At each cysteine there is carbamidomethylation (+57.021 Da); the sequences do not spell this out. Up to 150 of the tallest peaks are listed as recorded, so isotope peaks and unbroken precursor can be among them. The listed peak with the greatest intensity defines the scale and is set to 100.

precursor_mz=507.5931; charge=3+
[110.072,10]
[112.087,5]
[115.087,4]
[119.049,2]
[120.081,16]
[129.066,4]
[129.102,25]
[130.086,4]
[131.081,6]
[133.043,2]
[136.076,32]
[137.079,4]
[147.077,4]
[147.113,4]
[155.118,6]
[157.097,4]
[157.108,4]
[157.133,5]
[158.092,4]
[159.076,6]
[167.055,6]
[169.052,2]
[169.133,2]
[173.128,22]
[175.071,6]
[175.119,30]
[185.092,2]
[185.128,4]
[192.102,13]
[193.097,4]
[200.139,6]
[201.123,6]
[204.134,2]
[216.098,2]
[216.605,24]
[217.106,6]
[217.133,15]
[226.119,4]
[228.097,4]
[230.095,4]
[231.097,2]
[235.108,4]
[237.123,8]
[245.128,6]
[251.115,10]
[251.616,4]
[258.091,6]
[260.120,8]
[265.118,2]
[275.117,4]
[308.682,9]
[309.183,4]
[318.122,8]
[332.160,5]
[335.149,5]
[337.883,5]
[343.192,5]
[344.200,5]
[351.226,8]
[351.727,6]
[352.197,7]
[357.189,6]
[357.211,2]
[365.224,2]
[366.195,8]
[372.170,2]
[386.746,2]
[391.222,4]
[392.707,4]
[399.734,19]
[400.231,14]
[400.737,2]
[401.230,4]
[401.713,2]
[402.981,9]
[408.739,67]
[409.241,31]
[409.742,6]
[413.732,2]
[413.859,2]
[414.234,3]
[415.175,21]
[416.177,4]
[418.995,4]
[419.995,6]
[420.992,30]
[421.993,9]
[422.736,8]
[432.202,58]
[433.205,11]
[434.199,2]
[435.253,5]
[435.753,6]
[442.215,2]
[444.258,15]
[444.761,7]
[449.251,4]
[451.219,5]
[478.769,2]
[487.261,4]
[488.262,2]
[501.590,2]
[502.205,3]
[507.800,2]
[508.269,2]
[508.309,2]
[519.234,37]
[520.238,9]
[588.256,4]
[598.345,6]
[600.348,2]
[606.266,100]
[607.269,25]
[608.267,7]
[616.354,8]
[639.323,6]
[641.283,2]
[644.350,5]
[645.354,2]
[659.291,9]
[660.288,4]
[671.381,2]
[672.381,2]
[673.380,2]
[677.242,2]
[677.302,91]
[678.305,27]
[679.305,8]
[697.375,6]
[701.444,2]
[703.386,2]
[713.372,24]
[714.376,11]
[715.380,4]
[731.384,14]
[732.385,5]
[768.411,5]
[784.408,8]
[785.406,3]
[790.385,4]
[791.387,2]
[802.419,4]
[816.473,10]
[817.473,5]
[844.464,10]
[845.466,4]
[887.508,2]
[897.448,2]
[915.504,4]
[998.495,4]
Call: DKRPFSIASSPCR 99%
PTMs: only the fixed ones
Molecular formula: C64H105N21O20S
Monoisotopic mass: 1519.7565 Da
Mass error: +0.6 ppm
Intensity explained: 61%
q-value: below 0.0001
Protein: NAD(P)H-flavin reductase (fre, B6EPB0)
Location: 44-56
Measured neutral mass: 1519.757 Da
What each peak is: {"112.087": "immonium R-17", "120.081": "immonium F", "131.081": "int. AS-28", "133.043": "immonium C(cam)", "147.077": "int. SS-28", "157.097": "int. SP-28", "157.108": "y1-18", "157.133": "int. IA-28", "158.092": "y1-17", "159.076": "int. AS", "173.128": "int. SI-28", "175.071": "int. SS", "175.119": "y1", "185.092": "int. SP", "185.128": "int. IA", "201.123": "int. SI", "216.605": "y3^2+", "217.106": "y3^2+ iso1", "217.133": "int. PF-28", "226.119": "b2-18", "230.095": "int. PC-28", "235.108": "int. FS", "245.128": "int. PF", "251.115": "y4-18^2+", "251.616": "y4-18^2+ iso1", "258.091": "int. PC", "260.120": "y4^2+", "318.122": "y2-17", "332.160": "int. PFS", "335.149": "y2", "357.189": "b6-18^2+", "366.195": "b6^2+", "401.230": "int. RPF", "413.732": "b7-18^2+", "415.175": "y3-17", "416.177": "y3-17 iso1", "422.736": "b7^2+", "432.202": "y3", "433.205": "y3 iso1", "449.251": "b8-18^2+", "488.262": "int. RPFS", "501.590": "prec-18^3+", "502.205": "y4-17", "519.234": "y4", "520.238": "y4 iso1", "588.256": "y5-18", "606.266": "y5", "607.269": "y5 iso1", "608.267": "y5 iso2", "616.354": "a5", "639.323": "y11^2+", "644.350": "b5", "645.354": "b5 iso1", "659.291": "y6-18", "660.288": "y6-18 iso1", "677.302": "y6", "678.305": "y6 iso1", "679.305": "y6 iso2", "703.386": "a6", "713.372": "b6-18", "714.376": "b6-18 iso1", "715.380": "b6-18 iso2", "731.384": "b6", "732.385": "b6 iso1", "790.385": "y7", "791.387": "y7 iso1", "816.473": "a7", "817.473": "a7 iso1", "844.464": "b7", "845.466": "b7 iso1", "887.508": "a8", "915.504": "b8"}

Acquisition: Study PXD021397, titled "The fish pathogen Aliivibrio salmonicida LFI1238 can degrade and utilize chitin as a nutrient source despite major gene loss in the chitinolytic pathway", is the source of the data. The sample was prepared from Aliivibrio salmonicida LFI1238. The study tests whether the fish pathogen Aliivibrio salmonicida LFI1238 can degrade and use chitin despite gene decay in its chitinolytic pathway. Proteomics was done on cultures grown on beta-chitin as the sole carbon source, split into supernatant, cell pellet and substrate-bound fractions, to detect the chitinase and lytic polysaccharide monooxygenases. Cultures in minimal medium with 1% beta-chitin harvested at mid-exponential phase; supernatant, pellet and chitin-bound fractions; BugBuster lysis, TCA precipitation, short SDS-gel cleanup, in-gel trypsin digestion, C18 ZipTip; label-free LC-MS/MS on Q Exactive. The sample: strain: LFI1238; medium: minimal medium with 1% beta-chitin as sole carbon source; time: mid-exponential phase. Proteins were proteolysed with trypsin. How were the spectra acquired? On Q Exactive, using HCD.